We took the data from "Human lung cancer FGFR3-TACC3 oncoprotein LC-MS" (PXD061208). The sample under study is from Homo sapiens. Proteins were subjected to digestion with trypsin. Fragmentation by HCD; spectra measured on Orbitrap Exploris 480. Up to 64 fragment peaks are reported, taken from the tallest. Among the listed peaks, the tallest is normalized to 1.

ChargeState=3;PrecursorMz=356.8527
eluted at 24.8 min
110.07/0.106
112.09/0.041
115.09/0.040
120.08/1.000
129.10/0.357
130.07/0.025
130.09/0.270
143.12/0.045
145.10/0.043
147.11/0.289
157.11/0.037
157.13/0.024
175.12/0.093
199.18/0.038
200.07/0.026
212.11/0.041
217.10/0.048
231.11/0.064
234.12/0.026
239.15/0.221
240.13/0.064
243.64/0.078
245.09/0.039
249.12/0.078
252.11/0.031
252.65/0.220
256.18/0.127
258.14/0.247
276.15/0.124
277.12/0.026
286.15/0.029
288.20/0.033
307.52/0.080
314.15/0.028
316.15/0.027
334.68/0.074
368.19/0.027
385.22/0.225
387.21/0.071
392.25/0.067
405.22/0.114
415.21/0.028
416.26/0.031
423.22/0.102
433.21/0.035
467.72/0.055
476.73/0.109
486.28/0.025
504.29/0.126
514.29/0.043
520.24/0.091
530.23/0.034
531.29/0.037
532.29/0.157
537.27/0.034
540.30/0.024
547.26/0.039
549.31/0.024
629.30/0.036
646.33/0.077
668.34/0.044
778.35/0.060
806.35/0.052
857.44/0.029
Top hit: VREFNFEK
Est. probability: 99%
Mods: none
Calculated mass: 1067.5400 Da
Matched intensity: 66%
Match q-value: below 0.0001
Protein: General transcription factor II-I (GTF2I, P78347)
Protein positions: 346-353
Observed mass: 1067.536 Da
Order not fixed by the main ion series: V1-R2
Annotation: 147.11 -> y1, 276.15 -> y2, 423.22 -> y3, 212.11 -> y3^2, 537.27 -> y4, 256.18 -> b2, 385.22 -> b3, 532.29 -> b4, 646.33 -> b5, 129.10 -> y1-18, 130.09 -> y1-17, 258.14 -> y2-18, 520.24 -> y4-17, 476.73 -> y7-17^2, 239.15 -> b2-17, 120.08 -> b2-17^2, 368.19 -> b3-17, 629.30 -> b5-17, 504.29 -> a4, 249.12 -> internal EF-28, 277.12 -> internal EF, 286.15 -> internal RE, 415.21 -> internal REF-18, 433.21 -> internal REF, 112.09 -> immonium R-17